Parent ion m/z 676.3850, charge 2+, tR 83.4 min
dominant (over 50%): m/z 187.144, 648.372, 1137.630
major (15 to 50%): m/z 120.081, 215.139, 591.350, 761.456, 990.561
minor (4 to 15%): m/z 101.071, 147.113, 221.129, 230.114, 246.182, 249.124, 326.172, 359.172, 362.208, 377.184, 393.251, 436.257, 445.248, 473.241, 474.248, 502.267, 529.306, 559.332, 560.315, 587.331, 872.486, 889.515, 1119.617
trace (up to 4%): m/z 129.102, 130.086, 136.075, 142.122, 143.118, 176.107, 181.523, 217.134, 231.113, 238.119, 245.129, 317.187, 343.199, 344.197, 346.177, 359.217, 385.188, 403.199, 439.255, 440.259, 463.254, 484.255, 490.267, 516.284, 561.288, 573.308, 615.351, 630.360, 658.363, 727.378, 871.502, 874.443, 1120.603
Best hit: TIFTQLGPTFVK
Estimated probability: 99%
Modified residues: none; Molecular formula: C65H102N14O17; Precursor error: +0.5 ppm; Matched intensity: 85%; Species: Pisum sativum; Order not shown by the fragments: T1-I2, P8-T9
Identified fragments: 101.071 (immonium Q), 120.081 (immonium F), 129.102 (y1-H2O), 130.086 (y1-NH3), 147.113 (y1), 187.144 (a2), 215.139 (b2), 221.129 (int FT-CO), 230.114 (int TQ), 231.113 (int FT-H2O), 246.182 (y2), 249.124 (int FT), 343.199 (int TQL), 344.197 (b3-H2O), 346.177 (int PTF), 359.172 (int FTQ-H2O), 362.208 (b3), 377.184 (int FTQ), 393.251 (y3), 403.199 (int GPTF), 436.257 (y8-H2O 2+), 445.248 (b4-H2O), 463.254 (b4), 490.267 (int IFTQ), 560.315 (y10-H2O 2+), 573.308 (b5-H2O), 591.350 (y5), 630.360 (y6-H2O), 648.372 (y6), 761.456 (y7), 871.502 (y8-H2O), 872.486 (y8-NH3), 889.515 (y8), 990.561 (y9), 1119.617 (y10-H2O), 1120.603 (y10-NH3), 1137.630 (y10)

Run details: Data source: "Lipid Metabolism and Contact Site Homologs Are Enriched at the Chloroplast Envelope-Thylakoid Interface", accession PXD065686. Source species: Lathyrus oleraceus. Digestion was done with trypsin. Instrument = Orbitrap Eclipse.